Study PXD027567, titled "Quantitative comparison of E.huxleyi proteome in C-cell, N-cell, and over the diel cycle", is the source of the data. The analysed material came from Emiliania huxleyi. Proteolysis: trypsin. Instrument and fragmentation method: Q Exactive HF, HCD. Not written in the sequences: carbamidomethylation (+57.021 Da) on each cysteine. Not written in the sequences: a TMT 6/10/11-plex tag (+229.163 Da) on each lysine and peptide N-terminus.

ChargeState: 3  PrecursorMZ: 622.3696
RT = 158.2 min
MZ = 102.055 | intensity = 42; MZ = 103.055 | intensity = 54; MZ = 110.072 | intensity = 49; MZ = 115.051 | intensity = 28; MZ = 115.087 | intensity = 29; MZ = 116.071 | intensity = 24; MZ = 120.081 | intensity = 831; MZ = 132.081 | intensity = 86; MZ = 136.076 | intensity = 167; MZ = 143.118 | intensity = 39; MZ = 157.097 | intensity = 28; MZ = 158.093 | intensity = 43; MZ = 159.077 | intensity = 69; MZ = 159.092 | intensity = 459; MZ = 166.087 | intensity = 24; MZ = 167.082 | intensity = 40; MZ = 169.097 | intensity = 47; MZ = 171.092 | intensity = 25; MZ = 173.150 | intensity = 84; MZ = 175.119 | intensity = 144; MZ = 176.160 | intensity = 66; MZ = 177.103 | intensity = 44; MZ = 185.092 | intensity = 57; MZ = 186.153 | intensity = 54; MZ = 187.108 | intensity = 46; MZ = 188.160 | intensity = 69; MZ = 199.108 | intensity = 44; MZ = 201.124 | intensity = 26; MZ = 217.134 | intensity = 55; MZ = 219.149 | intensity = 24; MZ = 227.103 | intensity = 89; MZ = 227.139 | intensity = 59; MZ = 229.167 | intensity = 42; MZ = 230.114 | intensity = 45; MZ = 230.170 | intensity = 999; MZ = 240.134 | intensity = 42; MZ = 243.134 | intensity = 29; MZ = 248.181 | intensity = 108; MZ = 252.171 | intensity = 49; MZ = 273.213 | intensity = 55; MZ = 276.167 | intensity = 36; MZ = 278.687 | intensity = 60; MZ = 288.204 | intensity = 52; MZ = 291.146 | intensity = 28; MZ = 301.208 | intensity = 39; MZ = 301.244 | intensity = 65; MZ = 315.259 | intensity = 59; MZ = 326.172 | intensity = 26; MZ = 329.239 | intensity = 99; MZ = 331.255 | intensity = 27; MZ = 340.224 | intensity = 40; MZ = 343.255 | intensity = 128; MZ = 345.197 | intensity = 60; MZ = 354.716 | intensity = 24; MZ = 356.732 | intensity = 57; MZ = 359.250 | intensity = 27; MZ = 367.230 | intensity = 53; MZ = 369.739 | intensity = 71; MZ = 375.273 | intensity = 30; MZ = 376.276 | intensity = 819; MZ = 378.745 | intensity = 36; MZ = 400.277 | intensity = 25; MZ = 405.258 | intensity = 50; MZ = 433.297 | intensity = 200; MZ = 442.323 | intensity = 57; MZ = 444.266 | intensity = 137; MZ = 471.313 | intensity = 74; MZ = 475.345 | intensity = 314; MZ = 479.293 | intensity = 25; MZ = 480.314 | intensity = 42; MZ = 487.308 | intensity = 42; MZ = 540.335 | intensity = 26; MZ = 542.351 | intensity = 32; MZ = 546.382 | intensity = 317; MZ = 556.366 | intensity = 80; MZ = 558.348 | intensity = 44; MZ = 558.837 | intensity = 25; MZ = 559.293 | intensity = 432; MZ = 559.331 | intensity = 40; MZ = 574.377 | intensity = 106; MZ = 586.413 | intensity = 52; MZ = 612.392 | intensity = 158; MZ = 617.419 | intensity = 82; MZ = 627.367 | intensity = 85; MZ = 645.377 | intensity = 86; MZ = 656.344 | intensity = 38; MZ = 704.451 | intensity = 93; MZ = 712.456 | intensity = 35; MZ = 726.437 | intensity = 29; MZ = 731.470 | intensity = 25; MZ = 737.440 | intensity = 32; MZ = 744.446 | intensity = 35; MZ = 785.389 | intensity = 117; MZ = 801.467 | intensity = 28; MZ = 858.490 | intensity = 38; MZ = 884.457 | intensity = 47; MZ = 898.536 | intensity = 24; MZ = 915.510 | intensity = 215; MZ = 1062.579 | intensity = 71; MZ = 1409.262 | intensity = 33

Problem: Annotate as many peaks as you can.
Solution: y1 +K (376.276) | y2 +V (475.345) | y3 +A (546.382) | y4 +A (617.419) | y5 +S (704.451) | b1 +L (343.255) | b2 +Q (471.313) | b3 +S (558.348) | b4 +S (645.377) | b5 +V (744.446) | b6 +G (801.467) | b7 +G (858.490) | b8 +G (915.510) | b9 +F (1062.579) | y1-NH3 (359.250) | b3-H2O (540.335) | b4-H2O (627.367) | b5-H2O (726.437) | a1 (315.259) | SAA internal (230.114) | imm(F) (120.081) | intact tag (230.170)

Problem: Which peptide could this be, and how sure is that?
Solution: LQSSVGGGFVSAAVK
Reliability: 99%
Alternative assignments: none found